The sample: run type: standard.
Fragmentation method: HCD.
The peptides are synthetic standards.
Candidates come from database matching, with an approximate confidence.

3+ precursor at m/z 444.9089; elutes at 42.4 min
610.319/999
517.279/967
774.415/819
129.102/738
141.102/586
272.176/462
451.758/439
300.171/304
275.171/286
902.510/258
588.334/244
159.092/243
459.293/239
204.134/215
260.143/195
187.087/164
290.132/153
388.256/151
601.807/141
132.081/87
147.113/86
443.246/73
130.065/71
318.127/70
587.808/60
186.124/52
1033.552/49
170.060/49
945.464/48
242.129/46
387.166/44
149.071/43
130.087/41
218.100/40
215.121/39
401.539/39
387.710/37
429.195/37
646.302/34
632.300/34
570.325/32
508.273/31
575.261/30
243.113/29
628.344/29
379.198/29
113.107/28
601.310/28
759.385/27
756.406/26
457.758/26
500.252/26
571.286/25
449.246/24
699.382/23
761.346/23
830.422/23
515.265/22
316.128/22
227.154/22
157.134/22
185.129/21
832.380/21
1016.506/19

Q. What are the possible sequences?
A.
1. LWMKWEALAGK, probability 99%

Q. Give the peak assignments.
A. y10++ at 610.319, y9++ at 517.279, y7+ at 774.415, y1-H2O+ at 129.102, a2+ at 272.176, y8++ at 451.758, b2+ at 300.171, y3+ at 275.171, y8+ at 902.510, y6+ at 588.334, Imm-W at 159.092, y5+ at 459.293, y2+ at 204.134, MK internal at 260.143, WM-CO internal at 290.132, y4+ at 388.256, y10-NH3++ at 601.807, y1+ at 147.113, y8-NH3++ at 443.246, WM internal at 318.127, y2-H2O+ at 186.124, y9+ at 1033.552, b7+ at 945.464, WEA internal at 387.166, y1-NH3+ at 130.087, y7++ at 387.710, WMKW internal at 632.300, y6-H2O+ at 570.325, y9-H2O++ at 508.273, MKWE internal at 575.261, y7-NH3++ at 379.198, y10-H2O++ at 601.310, y7-H2O+ at 756.406, WEAL internal at 500.252, KWEA internal at 515.265, WE internal at 316.128, AL-CO internal at 157.134, AL internal at 185.129

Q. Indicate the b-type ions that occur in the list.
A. b2 and b7.

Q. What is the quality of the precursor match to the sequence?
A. Calculated m/z: 444.9093; error: -0.9 ppm.

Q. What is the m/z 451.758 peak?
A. m/z 451.758 is assigned as y8++, that is, the last 8 residues (KWEALAGK), charge 2+.